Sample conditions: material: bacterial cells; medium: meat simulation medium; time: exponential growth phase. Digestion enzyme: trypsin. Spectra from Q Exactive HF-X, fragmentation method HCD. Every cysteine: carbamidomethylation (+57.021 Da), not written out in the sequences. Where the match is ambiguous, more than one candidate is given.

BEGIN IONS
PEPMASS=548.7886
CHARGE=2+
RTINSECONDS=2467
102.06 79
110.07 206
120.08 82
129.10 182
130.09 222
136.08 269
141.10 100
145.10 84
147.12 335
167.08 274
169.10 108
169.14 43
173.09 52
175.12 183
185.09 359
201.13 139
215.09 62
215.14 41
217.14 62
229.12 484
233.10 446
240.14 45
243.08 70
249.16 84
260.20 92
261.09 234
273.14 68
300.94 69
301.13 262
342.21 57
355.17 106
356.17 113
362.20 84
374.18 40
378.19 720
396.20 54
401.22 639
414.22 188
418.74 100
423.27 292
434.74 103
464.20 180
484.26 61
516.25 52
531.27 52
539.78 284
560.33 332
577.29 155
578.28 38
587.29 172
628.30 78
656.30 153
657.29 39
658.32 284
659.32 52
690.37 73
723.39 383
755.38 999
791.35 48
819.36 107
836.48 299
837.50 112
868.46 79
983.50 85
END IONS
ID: EMLYHYLK
Reliability: 0.99
Not ruled out: n/a
Molecular formula: C52H77N11O13S | Monoisotopic mass: 1095.5423 Da | Share of listed intensity explained: 43% | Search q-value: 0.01 | Protein: DNA gyrase subunit A (gyrA, A0A2X0Q2P5) | Location: 349-356 | Protein's organism: Brochothrix thermosphacta | Neutral mass: 1095.563 Da | Residues the ladder does not order: none
Ion assignments: 102.06 a1 | 110.07 imm(H) | 129.10 y1-H2O | 130.09 y1-NH3 | 136.08 imm(Y) | 147.12 y1 | 233.10 a2 | 243.08 b2-H2O | 260.20 y2 | 261.09 b2 | 356.17 b3-H2O | 362.20 y5++ | 374.18 b3 | 414.22 internal-LYH | 418.74 y6++ | 423.27 y3 | 464.20 internal-YHY | 484.26 y7++ | 539.78 p-H2O++ | 560.33 y4 | 577.29 internal-LYHY | 656.30 b5-H2O | 723.39 y5 | 819.36 b6-H2O | 836.48 y6